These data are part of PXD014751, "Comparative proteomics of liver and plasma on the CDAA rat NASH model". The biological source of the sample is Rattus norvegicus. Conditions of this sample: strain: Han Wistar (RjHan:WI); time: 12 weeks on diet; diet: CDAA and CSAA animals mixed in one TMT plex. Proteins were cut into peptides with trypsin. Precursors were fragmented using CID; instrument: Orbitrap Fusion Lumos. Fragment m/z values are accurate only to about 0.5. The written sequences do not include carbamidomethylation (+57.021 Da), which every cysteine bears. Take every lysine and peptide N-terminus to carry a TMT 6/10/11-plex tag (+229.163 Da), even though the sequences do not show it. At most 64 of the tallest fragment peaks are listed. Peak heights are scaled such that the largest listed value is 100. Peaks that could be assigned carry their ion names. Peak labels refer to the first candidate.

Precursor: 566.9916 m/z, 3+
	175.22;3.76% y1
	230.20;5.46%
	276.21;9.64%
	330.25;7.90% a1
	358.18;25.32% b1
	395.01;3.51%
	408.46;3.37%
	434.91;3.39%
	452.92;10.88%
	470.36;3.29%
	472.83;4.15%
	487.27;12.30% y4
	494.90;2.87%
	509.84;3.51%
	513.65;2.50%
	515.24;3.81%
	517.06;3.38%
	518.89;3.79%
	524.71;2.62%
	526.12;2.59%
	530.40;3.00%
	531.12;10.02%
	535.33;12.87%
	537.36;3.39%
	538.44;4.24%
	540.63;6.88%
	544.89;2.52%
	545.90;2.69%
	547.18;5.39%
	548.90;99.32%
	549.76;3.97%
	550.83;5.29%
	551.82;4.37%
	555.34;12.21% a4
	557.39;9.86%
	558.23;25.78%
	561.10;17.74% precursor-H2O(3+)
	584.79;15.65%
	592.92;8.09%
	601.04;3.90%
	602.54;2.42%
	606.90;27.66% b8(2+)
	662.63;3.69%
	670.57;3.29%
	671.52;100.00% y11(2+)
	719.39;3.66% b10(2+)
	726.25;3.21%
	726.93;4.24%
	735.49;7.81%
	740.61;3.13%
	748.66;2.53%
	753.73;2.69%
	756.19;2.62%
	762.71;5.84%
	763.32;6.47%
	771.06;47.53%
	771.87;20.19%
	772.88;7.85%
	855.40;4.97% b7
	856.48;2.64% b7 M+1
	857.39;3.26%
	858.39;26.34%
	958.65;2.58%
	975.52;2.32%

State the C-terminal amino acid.
R (arginine).

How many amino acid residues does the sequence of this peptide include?
A total of 12 residues.

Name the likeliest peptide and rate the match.
QPAGSGQKPQSR
Match probability: 99%

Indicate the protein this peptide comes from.
Nucleolar and coiled-body phosphoprotein 1 (Nolc1, P41777), residues 417 to 428.